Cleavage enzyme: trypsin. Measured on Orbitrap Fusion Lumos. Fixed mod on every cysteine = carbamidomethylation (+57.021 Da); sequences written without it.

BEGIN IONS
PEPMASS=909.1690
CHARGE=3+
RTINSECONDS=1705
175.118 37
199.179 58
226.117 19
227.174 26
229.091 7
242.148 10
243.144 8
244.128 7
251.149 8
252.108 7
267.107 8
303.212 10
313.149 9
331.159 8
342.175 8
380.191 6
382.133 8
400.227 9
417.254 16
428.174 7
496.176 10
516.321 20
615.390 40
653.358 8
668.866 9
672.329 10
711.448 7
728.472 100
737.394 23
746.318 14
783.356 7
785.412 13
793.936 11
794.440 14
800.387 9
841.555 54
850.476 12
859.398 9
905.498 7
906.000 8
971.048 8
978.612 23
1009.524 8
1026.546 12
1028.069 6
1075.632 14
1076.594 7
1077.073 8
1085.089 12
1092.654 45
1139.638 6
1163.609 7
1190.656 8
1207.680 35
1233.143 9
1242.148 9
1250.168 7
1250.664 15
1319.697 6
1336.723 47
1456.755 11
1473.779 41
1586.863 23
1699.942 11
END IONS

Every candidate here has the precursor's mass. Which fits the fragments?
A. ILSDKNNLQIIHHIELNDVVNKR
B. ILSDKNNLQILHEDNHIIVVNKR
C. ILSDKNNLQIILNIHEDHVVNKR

Selected: B, ILSDKNNLQILHEDNHIIVVNKR. How many b and y ions does each candidate match? 21 for A, 26 for B and 19 for C.

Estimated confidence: 99%
Fragment annotation:
m/z 728.472: y6
m/z 199.179: a2
m/z 841.555: y7
m/z 1336.723: y11
m/z 1092.654: y9
m/z 1473.779: y12
m/z 615.390: y5
m/z 175.118: y1
m/z 1207.680: y10
m/z 227.174: b2
m/z 737.394: y12++
m/z 978.612: y8
m/z 1586.863: y13
m/z 516.321: y4
m/z 417.254: y3
m/z 1250.664: y21++ 13C
m/z 1075.632: y9-NH3
m/z 794.440: y13++ 13C
m/z 785.412: b7
m/z 1085.089: y18++
m/z 850.476: y14++
m/z 1026.546: b9
m/z 793.936: y13++
m/z 1699.942: y14
m/z 1456.755: y12-NH3
m/z 496.176: HEDN internal
m/z 303.212: y2
m/z 242.148: LQ internal
m/z 400.227: y3-NH3
m/z 668.866: y11++
m/z 313.149: SDK-H2O internal
m/z 331.159: SDK internal
m/z 342.175: NNL internal
m/z 906.000: y15-NH3++
m/z 267.107: HE internal
m/z 971.048: y16++
m/z 653.358: b6-H2O
m/z 243.144: KN internal
m/z 382.133: HED internal
m/z 1009.524: b9-NH3
m/z 251.149: LH internal
m/z 1190.656: y10-NH3
m/z 711.448: y6-NH3
m/z 229.091: NN internal
m/z 252.108: NH internal
m/z 244.128: DK internal
m/z 905.498: y15-H2O++
m/z 1250.168: y21++
m/z 1139.638: b10
m/z 380.191: LHE internal
m/z 1319.697: y11-NH3
m/z 1028.069: y17++